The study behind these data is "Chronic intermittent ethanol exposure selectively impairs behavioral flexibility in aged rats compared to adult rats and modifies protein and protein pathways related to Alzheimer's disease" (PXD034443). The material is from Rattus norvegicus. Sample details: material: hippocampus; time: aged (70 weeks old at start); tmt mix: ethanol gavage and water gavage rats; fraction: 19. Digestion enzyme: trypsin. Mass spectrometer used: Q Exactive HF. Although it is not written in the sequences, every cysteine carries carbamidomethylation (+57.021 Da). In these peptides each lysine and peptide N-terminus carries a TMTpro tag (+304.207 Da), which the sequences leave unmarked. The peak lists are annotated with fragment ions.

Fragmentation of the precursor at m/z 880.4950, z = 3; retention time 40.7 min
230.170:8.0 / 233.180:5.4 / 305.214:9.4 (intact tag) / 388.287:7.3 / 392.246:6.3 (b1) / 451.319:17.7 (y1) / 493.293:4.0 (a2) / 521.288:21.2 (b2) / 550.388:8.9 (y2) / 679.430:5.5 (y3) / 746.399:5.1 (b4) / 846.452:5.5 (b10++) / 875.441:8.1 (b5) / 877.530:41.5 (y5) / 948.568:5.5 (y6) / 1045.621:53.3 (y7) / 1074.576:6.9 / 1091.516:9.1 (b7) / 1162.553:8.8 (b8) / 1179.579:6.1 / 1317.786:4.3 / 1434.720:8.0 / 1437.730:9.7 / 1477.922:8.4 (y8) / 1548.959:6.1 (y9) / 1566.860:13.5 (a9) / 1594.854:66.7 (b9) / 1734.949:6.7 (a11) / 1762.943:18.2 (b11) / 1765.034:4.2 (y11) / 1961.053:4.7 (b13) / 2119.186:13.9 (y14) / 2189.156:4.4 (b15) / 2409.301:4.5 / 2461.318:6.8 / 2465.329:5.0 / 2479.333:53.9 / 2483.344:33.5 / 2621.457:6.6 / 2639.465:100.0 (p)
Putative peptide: SEPQESEAKPAPTEVK (99%)
PTMs: only the fixed ones
Molecular formula: C97[13C]21H194N22[15N]6O38
Theoretical neutral mass: 2638.4635 Da
Error: -0.1 ppm
Cleavages seen: 12 of 15
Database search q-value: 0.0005
Source protein: Neural cell adhesion molecule 1 (Ncam1, P13596)
Location: 827-842
Protein's organism: Rattus norvegicus
Measured neutral mass: 2638.463 Da
Order taken from the database: P3-Q4, S6-E7, P12-T13